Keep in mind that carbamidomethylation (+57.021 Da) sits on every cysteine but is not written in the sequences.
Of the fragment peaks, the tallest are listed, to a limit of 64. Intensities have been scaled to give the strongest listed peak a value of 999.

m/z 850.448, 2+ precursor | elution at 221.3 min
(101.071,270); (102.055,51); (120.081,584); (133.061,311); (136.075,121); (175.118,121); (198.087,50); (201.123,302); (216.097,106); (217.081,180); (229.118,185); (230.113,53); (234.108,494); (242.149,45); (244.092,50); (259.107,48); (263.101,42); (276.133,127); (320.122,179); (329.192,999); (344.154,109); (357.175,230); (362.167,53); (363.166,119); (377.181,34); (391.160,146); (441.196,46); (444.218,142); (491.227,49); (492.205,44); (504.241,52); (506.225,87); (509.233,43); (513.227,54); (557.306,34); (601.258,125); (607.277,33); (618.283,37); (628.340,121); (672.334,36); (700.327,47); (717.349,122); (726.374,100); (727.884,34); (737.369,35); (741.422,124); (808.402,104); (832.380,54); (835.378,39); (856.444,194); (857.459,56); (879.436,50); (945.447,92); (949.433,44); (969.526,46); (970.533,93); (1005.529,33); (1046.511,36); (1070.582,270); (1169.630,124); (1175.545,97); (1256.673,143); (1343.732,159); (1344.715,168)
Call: DLQSSVTLDLALDPGR
Reliability: high
Modified residues: none
Theoretical neutral mass: 1698.8788 Da
Share of listed intensity explained: 43%
Cleavages seen: 11 of 15
From protein: Integrin alpha-X (ITGAX, P20702)
Taxon: Homo sapiens
Neutral mass: 1698.881 Da
Peak labels: imm(Q) (101.071); y1+ (175.118); int(QS-H2O) (198.087); a2+ (201.123); int(QS) (216.097); b2+ (229.118); int(LQ) (242.149); y3+ (329.192); b3+ (357.175); b5-H2O+ (513.227); y5+ (557.306); y6+ (628.340); y14-NH3++ (727.884); y7+ (741.422); y8+ (856.444); y9+ (969.526); y10+ (1070.582); b12+ (1256.673); y13+ (1343.732)

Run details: Species: Homo sapiens. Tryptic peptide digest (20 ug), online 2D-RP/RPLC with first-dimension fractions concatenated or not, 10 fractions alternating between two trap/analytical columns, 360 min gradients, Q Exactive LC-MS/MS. The sample: fraction: 07. The sample was digested using trypsin. Fragmentation type: HCD.